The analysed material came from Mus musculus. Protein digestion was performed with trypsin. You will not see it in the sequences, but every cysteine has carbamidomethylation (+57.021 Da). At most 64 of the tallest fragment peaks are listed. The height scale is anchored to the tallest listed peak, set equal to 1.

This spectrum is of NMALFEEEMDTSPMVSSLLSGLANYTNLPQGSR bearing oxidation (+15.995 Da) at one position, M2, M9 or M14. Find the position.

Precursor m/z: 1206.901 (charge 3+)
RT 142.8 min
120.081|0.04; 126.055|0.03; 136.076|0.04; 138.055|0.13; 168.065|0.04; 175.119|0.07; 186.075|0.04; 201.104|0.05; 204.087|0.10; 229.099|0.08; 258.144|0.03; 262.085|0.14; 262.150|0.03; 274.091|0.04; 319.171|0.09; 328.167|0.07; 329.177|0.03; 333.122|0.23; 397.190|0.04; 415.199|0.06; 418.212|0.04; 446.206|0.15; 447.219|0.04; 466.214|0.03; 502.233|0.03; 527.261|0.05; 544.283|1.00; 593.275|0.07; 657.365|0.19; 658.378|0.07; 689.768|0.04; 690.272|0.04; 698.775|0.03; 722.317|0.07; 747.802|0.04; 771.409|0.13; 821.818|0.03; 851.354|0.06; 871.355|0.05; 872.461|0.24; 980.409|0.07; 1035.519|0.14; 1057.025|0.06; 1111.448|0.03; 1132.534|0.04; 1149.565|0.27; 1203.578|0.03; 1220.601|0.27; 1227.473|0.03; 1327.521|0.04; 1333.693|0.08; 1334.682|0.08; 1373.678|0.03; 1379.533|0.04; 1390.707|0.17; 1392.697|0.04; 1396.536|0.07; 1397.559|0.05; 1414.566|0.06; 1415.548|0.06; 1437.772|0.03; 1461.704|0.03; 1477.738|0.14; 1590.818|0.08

Answer: M2 (NM(+15.99)ALFEEEMDTSPMVSSLLSGLANYTNLPQGSR). There is a fit between b2 at 262.085, b3 at 333.122 and b4 at 446.206 and M2, and none between b2 at 262.085, b3 at 333.122 and b4 at 446.206 and M9. On the basis of b2 at 262.085, b3 at 333.122 and b4 at 446.206, the site that fits is M2, not M14.

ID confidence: high
Fragment ions: 120.081 -> imm. F; 136.076 -> imm. Y; 175.119 -> y1; 201.104 -> int PM-CO; 229.099 -> int PM; 258.144 -> int LSG; 262.085 -> b2; 262.150 -> y2; 319.171 -> y3; 328.167 -> int PMV; 333.122 -> b3; 415.199 -> int SPMV; 418.212 -> a4; 446.206 -> b4; 502.233 -> int PMVSS; 527.261 -> y5-NH3; 544.283 -> y5; 593.275 -> b5; 657.365 -> y6; 722.317 -> b6; 771.409 -> y7; 851.354 -> b7; 872.461 -> y8; 980.409 -> b8; 1035.519 -> y9; 1111.448 -> b9; 1132.534 -> y10-NH3; 1149.565 -> y10; 1203.578 -> y11-NH3; 1220.601 -> y11; 1327.521 -> b11; 1333.693 -> y12; 1373.678 -> y13-NH3; 1390.707 -> y13; 1396.536 -> b12-H2O; 1414.566 -> b12; 1477.738 -> y14; 1590.818 -> y15